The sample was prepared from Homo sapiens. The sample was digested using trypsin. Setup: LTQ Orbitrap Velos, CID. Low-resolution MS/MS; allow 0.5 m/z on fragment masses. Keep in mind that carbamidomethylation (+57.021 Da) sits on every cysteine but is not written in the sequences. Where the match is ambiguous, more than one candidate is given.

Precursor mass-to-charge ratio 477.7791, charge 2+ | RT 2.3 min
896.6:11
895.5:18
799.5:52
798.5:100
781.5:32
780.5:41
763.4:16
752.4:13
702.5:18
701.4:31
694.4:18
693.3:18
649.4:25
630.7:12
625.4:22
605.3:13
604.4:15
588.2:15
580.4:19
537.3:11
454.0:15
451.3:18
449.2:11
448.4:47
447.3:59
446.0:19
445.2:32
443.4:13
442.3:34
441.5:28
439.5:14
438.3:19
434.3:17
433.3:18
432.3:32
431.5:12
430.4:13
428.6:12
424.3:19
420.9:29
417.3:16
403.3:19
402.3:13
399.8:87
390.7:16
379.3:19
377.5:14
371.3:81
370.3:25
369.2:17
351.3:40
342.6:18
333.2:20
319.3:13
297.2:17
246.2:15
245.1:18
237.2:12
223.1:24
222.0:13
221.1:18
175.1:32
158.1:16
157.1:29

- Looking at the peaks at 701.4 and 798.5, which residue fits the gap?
  The separation is 97.1, consistent with proline (P) at residue mass 97.1.

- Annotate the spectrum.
  175.1 is y1 +R; 604.4 is y5; 701.4 is y6 +P; 798.5 is y7 +P; 399.8 is y7(2+); 580.4 is b5; 693.3 is b6 +L; 780.5 is b7 +S; 157.1 is y1-18; 245.1 is y2-17; 237.2 is b2-17; 333.2 is b3-18; 763.4 is b7-17; 351.3 is b3 or y6(2+); 702.5 is y6 M+1; 799.5 is y7 M+1

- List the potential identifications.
  - RPPQTLSR: 0.99

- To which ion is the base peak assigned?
  The ion at m/z 798.5 is y7, corresponding to the last 7 residues (PPQTLSR), charge 1+.

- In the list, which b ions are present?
  b5, b6 and b7.